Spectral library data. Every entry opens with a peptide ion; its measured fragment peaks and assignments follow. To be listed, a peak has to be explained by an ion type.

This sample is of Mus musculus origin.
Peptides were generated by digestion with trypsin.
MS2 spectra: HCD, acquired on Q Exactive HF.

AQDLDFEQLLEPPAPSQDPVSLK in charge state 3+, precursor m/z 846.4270
120.080 289 immonium F
129.102 191 y(1)-H2O
130.086 129 y(1)-NH3
141.102 104 int PA-CO
147.112 278 y(1)
169.097 134 int PA
183.075 120 b(2)-NH3
195.112 187 int PP
200.102 110 b(2)
201.123 129 int SL
243.132 128 int LE
260.196 164 y(2)
266.149 348 int PPA
315.129 155 b(3)
347.226 208 y(3)
485.762 227 y(9)++
543.346 599 y(5)
618.332 999 y(12)++
873.463 107 y(8)
947.419 133 b(8)
970.515 560 y(9)
1041.550 117 y(10)
1060.487 178 b(9)
1138.598 300 y(11)
1235.664 538 y(12)
Estimated confidence: near certain

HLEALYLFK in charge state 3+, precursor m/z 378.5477
120.081 314 immonium F
129.102 266 y(1)-H2O
130.086 203 y(1)-NH3
136.075 999 immonium Y
147.112 362 y(1)
223.154 225 a(2)
251.149 419 b(2)
276.168 21 y(2)-H2O
277.153 148 y(2)-NH3
294.180 453 y(2)
314.170 25 int LEA
362.180 260 b(3)-H2O
380.191 185 b(3)
407.264 182 y(3)
423.233 57 a(4)
433.219 32 b(4)-H2O
451.227 410 b(4)
536.319 53 a(5)
564.315 97 b(5)
570.326 161 y(4)
Estimated confidence: near certain

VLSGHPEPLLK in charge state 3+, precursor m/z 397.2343
129.102 746 y(1)-H2O
130.086 751 y(1)-NH3
147.112 748 y(1)
167.092 294 int GH-CO
183.148 243 int PL-CO
185.164 974 a(2)
195.088 224 int GH
199.107 153 int PE-CO
211.143 387 int PL
213.159 139 b(2)
227.101 381 int PE
242.184 103 y(2)-H2O
260.196 404 y(2)
264.107 343 int SGH-H2O
282.118 665 int SGH
324.156 305 int PEP
324.226 298 int PLL
395.202 267 int LSGH
417.246 141 y(7)++
437.239 323 y(8)-NH3++
470.331 885 y(4)
489.270 141 y(9)++
550.323 211 int PEPLL
696.425 999 y(6)
Estimated confidence: near certain

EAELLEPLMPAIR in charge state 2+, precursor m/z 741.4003
157.133 64 int AI-CO
173.091 86 a(2)
175.118 176 y(1)
183.076 137 b(2)-H2O
185.128 66 int AI
199.180 55 int LL-CO
201.086 198 b(2)
215.138 100 int EL-CO
227.174 63 int LL
243.133 219 int EL
312.117 167 b(3)-H2O
314.169 110 int AEL
330.128 320 b(3)
425.201 110 b(4)-H2O
439.263 78 y(4)-NH3
443.211 119 b(4)
456.292 186 y(4)
797.466 999 y(7)
908.496 59 y(8)-H2O
926.508 358 y(8)
1039.592 231 y(9)
1152.679 68 y(10)
Estimated confidence: near certain